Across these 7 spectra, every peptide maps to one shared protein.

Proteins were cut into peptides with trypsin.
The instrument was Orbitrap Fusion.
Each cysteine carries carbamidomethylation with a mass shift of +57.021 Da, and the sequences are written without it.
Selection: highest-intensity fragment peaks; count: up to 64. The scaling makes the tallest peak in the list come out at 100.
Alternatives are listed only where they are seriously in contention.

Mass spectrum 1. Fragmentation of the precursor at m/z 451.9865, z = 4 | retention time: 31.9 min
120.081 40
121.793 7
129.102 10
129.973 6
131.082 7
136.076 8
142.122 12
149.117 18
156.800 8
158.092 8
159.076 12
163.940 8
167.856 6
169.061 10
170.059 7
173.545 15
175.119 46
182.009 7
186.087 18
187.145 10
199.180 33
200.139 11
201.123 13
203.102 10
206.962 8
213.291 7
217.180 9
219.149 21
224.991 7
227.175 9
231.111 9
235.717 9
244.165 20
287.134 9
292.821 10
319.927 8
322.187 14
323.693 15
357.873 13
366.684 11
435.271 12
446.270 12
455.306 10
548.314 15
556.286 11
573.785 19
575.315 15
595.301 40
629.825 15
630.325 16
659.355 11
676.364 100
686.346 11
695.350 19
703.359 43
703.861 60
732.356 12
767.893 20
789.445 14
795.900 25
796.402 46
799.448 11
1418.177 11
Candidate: LTGQFIREQHCLFR
ID confidence: 99%
Not ruled out: none found
Peak identities: y10 2+ 13C 703.861, y1 175.119, y12 2+ 13C 796.402, y10 2+ 703.359, imm. F 120.081, y4 595.301, y12 2+ 795.900, a3 244.165, y9 2+ 13C 630.325, y9 2+ 629.825, y2 322.187, y3 435.271, y5 732.356, b7-NH3 799.448, y5 2+ 366.684, a2 187.145, TGQ internal 287.134, y1-NH3 158.092

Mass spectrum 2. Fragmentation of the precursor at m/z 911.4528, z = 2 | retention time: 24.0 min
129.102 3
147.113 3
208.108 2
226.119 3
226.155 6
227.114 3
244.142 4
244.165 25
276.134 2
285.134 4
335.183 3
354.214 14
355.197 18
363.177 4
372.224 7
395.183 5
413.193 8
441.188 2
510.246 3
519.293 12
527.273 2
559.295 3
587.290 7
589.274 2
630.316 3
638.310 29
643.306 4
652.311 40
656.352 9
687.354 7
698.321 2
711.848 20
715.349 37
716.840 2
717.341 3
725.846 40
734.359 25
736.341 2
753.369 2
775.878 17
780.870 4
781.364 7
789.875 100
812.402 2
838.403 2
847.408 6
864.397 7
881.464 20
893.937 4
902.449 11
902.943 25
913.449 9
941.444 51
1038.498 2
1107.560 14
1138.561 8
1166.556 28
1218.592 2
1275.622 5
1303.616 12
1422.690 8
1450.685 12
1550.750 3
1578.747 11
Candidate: SRGAGSAQPEPQHFQPK
ID confidence: 98%
Not ruled out: none found
Peak identities: b15 2+ 789.875, b10 941.444, b13 2+ 652.311, b14 2+ 725.846, b8 715.349, PQHFQ internal 638.310, b12 1166.556, y2 244.165, prec-NH3 2+ 902.943, y7 881.464, y3-NH3 355.197, y3-H2O 354.214, y9 1107.560, b13 1303.616, b14 1450.685, y4 519.293, prec-H2O 2+ 902.449, b15 1578.747, y5 656.352, a10 913.449, a14 1422.690, a12 1138.561, QHF internal 413.193, y3 372.224, a8 687.354, b15-NH3 2+ 781.364, b7 587.290, y2-H2O 226.155, a13 1275.622, b15-H2O 2+ 780.870, b13-H2O 2+ 643.306, b2 244.142, PQH internal 363.177, HF internal 285.134, b2-NH3 227.114, y1 147.113, PQHF internal 510.246, b14-H2O 2+ 13C 717.341, y1-H2O 129.102, a15 1550.750, QP internal 226.119, a7 559.295, PEPQHF internal 736.341, b9 812.402, y10-NH3 1218.592, FQ internal 276.134, b8-NH3 698.321, b16 2+ 838.403, b11 1038.498, PEPQH internal 589.274, b14-H2O 2+ 716.840

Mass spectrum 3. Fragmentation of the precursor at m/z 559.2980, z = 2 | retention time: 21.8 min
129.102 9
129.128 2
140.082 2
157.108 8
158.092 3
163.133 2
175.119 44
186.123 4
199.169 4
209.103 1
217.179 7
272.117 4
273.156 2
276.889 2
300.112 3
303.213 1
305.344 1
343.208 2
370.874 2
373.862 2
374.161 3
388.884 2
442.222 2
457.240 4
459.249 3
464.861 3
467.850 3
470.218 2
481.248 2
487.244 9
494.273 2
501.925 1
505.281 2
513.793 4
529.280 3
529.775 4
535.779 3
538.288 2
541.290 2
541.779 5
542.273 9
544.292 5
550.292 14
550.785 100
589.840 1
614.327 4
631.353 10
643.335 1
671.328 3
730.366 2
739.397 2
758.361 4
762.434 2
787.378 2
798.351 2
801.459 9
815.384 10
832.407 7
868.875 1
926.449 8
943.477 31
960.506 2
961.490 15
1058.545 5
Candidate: RCGLPSSGKR
ID confidence: 99%
Not ruled out: none found
Peak identities: prec-NH3 2+ 550.785, y1 175.119, b9 943.477, y9 961.490, prec-H2O 2+ 550.292, b8 815.384, y6 631.353, y8 801.459, b4 487.244, b9-NH3 926.449, y1-H2O 157.108, b7 758.361, PSSGK internal 457.240, y6-NH3 614.327, GK internal 186.123, b2-NH3 300.112, a4 459.249, b6 671.328, y1-NH3 158.092, b3 374.161, a7 730.366, y3-NH3 343.208, y9 2+ 481.248, b8-NH3 798.351, b4-NH3 470.218, SGK internal 273.156, a6 643.335, y2 303.213

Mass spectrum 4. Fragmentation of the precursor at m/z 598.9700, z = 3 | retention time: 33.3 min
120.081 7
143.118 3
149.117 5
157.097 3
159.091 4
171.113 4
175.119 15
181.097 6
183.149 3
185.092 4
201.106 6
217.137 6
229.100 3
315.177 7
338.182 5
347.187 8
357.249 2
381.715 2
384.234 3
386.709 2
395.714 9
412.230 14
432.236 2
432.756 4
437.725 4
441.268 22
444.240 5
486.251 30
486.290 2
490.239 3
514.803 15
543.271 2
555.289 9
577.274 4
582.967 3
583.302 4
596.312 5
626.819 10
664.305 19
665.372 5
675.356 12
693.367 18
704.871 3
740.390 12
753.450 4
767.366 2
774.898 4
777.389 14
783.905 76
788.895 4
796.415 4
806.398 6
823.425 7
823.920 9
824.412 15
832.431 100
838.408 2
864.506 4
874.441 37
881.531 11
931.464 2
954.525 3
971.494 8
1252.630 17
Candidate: MPSARPPSPPLSSWER
ID confidence: 99%
Not ruled out: none found
Peak identities: y15 2+ 832.431, y14 2+ 783.905, y7 874.441, y8 2+ 486.251, y5 664.305, y11 1252.630, b8 824.412, y1 175.119, PSAR internal 412.230, y6 777.389, y13 2+ 740.390, y11 2+ 626.819, y15 3+ 555.289, y15-NH3 2+ 823.920, y8 971.494, y15-H2O 2+ 823.425, SAR internal 315.177, b8-H2O 806.398, a2 201.106, y14-H2O 2+ 774.898, PS internal 185.092, y4 577.274, a8 796.415, imm. W 159.091, y7 2+ 437.725, PS-CO internal 157.097, b2 229.100, y12 2+ 704.871, y3 490.239, b5 543.271

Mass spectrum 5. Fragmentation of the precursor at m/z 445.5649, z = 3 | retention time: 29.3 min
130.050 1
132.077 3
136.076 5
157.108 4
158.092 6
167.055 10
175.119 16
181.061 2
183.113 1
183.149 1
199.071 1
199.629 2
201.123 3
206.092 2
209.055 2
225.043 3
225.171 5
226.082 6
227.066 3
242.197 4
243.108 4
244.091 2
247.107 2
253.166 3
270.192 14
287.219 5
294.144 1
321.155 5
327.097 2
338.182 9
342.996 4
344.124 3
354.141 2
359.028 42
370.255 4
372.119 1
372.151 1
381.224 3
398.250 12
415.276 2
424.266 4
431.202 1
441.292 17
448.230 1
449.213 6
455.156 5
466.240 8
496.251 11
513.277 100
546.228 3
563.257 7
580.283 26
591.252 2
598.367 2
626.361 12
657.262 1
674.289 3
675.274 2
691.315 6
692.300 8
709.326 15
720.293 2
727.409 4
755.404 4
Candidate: RLQDLENQYR
ID confidence: 99%
Not ruled out: none found
Peak identities: b4 513.277, y4 580.283, y1 175.119, y5 709.326, b2 270.192, b3 398.250, b5 626.361, b4-NH3 496.251, y2 338.182, y5-NH3 692.300, y3 466.240, y4-NH3 563.257, y5-H2O 691.315, y1-NH3 158.092, y3-NH3 449.213, imm. Y 136.076, y2-NH3 321.155, a6 727.409, NQ internal 243.108, y1-H2O 157.108, b6 755.404, a2 242.197, a3 370.255, b2-NH3 253.166, b3-NH3 381.224, a5 598.367, ENQ-H2O internal 354.141, b3 2+ 199.629, QD internal 244.091, y3-H2O 448.230, ENQ internal 372.151

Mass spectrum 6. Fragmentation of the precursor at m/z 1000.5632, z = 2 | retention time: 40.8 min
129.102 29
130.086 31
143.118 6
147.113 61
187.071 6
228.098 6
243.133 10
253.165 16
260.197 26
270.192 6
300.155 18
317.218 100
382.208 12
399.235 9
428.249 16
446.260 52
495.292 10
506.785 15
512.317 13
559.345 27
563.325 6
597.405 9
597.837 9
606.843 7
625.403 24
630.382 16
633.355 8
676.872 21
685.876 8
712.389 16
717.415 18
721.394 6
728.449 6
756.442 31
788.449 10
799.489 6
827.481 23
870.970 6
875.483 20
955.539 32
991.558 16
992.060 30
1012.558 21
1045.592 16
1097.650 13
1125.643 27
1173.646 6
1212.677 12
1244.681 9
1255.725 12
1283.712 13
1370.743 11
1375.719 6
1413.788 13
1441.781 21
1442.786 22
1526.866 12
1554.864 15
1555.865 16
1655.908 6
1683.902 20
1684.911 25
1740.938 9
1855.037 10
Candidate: LRELLMAQGLSASALEGLK
ID confidence: 99%
Not ruled out: none found
Peak identities: y3 317.218, y1 147.113, y4 446.260, b8 955.539, b6 756.442, y1-NH3 130.086, prec-H2O 2+ 13C 992.060, y1-H2O 129.102, b10 1125.643, y5 559.345, y2 260.197, b16 13C 1684.911, b5 625.403, b7 827.481, b14 13C 1442.786, b14 1441.781, b9 1012.558, b13-H2O 2+ 676.872, y9 875.483, b16 1683.902, y7 717.415, LEG internal 300.155, b15 13C 1555.865, prec-H2O 2+ 991.558, y4-H2O 428.249, y6 630.382, b2-NH3 253.165, y11 1045.592, b14-H2O 2+ 712.389, b9 2+ 506.785, b15 1554.864, a10 1097.650, a14 1413.788, b12 1283.712, b4 512.317, b3-NH3 382.208, a15 1526.866, b11 1212.677, a12 1255.725, b13 1370.743, EL internal 243.133, b4-NH3 495.292, y8 788.449, b17 1740.938, a5 597.405, y13 1244.681, b11-H2O 2+ 597.837, b3 399.235, b12-H2O 2+ 633.355, b13 2+ 685.876, b11 2+ 606.843, a7 799.489, y14 1375.719, a16 1655.908, y12 1173.646, b10 2+ 563.325, b14 2+ 721.394, b17 2+ 870.970, b2 270.192, EG internal 187.071, a6 728.449

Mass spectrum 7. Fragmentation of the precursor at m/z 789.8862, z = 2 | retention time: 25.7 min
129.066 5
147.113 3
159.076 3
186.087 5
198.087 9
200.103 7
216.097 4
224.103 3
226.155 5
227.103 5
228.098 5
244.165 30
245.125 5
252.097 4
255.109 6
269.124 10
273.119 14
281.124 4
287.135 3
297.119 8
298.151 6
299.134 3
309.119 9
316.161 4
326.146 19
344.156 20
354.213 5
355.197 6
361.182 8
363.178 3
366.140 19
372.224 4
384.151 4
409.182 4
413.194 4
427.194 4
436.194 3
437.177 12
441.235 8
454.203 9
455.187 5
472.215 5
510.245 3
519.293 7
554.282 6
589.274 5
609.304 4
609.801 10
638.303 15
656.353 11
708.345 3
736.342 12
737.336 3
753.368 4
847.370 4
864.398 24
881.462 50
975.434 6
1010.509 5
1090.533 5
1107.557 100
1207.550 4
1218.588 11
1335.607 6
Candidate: GAGSAQPEPQHFQPK
ID confidence: 99%
Not ruled out: none found
Peak identities: y9 1107.557, y7 881.462, y2 244.165, b5 344.156, b5-H2O 326.146, PQHFQ internal 638.303, b4 273.119, PEPQHF internal 736.342, y10-NH3 1218.588, y5 656.353, y10-NH3 2+ 609.801, SAQ-H2O internal 269.124, AGS-H2O internal 198.087, b6-H2O 454.203, y7 2+ 441.235, y4 519.293, AQ internal 200.103, b4-H2O 255.109, b13 1335.607, y9 2+ 554.282, y3-NH3 355.197, b2 129.066, y2-H2O 226.155, b6 472.215, y3-H2O 354.213, PE internal 227.103, y8 1010.509, PEPQH internal 589.274, b3 186.087, a4 245.125, y9-NH3 1090.533, b6-NH3 455.187, y10-H2O 2+ 609.304, QHF internal 413.194, y3 372.224, b12 1207.550, a5 316.161, AGS internal 216.097, PQH internal 363.178, PQHF internal 510.245, y1 147.113, SA internal 159.076, SAQ internal 287.135

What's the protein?
Kinesin-like protein KIF1C (KIF1C, O43896).

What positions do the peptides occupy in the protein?
LRELLMAQGLSASALEGLK (373-391), LTGQFIREQHCLFR (534-547), RLQDLENQYR (646-655), RCGLPSSGKR (710-719), MPSARPPSPPLSSWER (908-923), SRGAGSAQPEPQHFQPK (1040-1056), GAGSAQPEPQHFQPK (1042-1056).

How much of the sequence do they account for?
They cover 86 of 1103 residues (8%).